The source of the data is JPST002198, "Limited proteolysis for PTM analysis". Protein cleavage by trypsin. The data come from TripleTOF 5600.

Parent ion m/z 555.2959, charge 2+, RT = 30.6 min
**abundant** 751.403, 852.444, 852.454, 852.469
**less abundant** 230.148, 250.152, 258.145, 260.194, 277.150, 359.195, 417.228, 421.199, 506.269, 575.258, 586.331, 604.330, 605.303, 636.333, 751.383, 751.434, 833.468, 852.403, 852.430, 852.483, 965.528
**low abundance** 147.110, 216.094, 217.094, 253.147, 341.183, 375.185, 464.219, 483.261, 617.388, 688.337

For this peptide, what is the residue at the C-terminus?
Lysine (K).

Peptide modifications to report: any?
No, nothing to report.

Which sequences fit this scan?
{"SGITFSQELK": "99%"}

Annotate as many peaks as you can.
147.110: y1; 260.194: y2; 604.330: y5; 751.403: y6; 852.444: y7; 965.528: y8; 483.261: y8^2; 258.145: b3; 359.195: b4; 506.269: b5; 586.331: y5-H2O; 341.183: b4-H2O; 230.148: a3

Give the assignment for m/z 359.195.
Ion b4 is the peak at m/z 359.195: the first 4 residues (SGIT), charge 1+.

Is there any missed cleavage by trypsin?
None present.